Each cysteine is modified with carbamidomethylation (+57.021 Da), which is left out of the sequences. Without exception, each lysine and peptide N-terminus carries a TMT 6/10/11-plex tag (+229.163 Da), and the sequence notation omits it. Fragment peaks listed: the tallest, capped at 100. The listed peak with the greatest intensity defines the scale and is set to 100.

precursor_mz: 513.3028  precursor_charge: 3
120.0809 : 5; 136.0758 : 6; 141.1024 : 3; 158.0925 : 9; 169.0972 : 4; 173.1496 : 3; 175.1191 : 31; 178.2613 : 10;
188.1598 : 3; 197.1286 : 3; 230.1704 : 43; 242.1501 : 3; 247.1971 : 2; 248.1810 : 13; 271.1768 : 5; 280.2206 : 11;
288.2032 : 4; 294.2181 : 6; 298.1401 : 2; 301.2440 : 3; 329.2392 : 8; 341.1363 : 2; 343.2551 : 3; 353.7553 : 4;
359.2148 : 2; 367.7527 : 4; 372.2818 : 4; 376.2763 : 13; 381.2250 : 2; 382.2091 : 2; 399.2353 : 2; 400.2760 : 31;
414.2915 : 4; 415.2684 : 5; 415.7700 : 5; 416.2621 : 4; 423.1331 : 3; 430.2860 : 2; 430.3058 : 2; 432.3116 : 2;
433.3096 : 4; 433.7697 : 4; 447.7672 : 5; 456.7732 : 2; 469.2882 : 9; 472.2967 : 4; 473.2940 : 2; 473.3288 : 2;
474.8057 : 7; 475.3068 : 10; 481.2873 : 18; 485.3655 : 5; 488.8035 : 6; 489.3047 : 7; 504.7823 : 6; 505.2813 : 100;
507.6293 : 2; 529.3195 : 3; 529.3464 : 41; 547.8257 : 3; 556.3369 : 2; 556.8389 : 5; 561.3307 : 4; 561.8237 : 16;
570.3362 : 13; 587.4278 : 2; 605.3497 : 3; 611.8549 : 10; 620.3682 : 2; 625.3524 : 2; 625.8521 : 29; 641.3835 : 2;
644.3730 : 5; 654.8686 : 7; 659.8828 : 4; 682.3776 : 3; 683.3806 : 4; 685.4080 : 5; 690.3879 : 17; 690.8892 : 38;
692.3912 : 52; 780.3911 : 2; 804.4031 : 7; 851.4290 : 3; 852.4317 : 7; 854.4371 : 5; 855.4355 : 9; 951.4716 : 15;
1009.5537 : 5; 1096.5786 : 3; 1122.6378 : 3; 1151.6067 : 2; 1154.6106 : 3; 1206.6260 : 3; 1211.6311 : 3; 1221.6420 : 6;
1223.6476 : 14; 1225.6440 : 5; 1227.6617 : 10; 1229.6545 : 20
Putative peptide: KFCDIQIR
Match confidence: high, 99%
Modified residues: only the fixed ones | Chemical formula: C63[13C]8H118N16[15N]2O17S | Monoisotopic mass: 1536.8852 Da | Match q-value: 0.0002 | Residues whose order the peaks leave open: none
Marked peaks:
| m/z | ion |
|---|---|
| 120.08 | imm. F |
| 158.09 | y(1)-17 |
| 175.12 | y(1) |
| 230.17 | cleaved tag |
| 271.18 | y(2)-17 |
| 288.20 | y(2) |
| 294.22 | b(1)^2 |
| 367.75 | b(2)^2 |
| 399.24 | y(3)-17 |
| 416.26 | y(3) |
| 423.13 | int FCD |
| 447.77 | b(3)^2 |
| 505.28 | b(4)^2 |
| 507.63 | precursor-17^3 |
| 529.35 | y(4) |
| 561.82 | b(5)^2 |
| 587.43 | b(1) |
| 625.85 | b(6)^2 |
| 644.37 | y(5) |
| 804.40 | y(6) |
| 951.47 | y(7) |
| 1009.55 | b(4) |
| 1122.64 | b(5) |

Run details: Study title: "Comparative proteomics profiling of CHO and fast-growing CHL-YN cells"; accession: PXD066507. Sample origin: Cricetulus griseus. The peptides result from digestion with trypsin. Measured on Orbitrap Fusion Lumos (HCD).